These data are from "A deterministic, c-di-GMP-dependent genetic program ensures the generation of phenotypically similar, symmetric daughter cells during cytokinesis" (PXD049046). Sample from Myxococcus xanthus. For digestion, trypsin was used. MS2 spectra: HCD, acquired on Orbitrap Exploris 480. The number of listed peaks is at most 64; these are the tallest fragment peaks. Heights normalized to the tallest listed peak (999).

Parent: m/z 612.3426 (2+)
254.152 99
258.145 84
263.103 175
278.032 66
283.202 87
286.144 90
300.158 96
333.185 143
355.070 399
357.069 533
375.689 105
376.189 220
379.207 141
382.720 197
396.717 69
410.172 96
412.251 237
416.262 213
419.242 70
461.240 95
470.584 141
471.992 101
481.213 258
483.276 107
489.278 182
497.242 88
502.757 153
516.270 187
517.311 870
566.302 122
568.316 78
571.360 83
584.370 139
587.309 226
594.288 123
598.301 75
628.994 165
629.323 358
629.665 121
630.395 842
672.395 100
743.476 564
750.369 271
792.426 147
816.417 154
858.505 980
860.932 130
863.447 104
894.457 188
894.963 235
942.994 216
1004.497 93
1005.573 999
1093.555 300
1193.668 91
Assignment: AFFDLLTIQR
Probability: 99%
Calculated monoisotopic mass: 1222.6710 Da; Matched intensity: 45%; Bonds covered: 6 of 9; Neutral mass: 1222.671 Da; Residues the ladder does not order: A1-F2, I8-R10
Peak labels:
416.26 → y3
517.31 → y4
630.40 → y5
743.48 → y6
858.51 → y7
1005.57 → y8
481.21 → b4
594.29 → b5
568.32 → y9-NH3(2+)
566.30 → a5
263.10 → int FD
376.19 → int FDL
410.17 → int FFD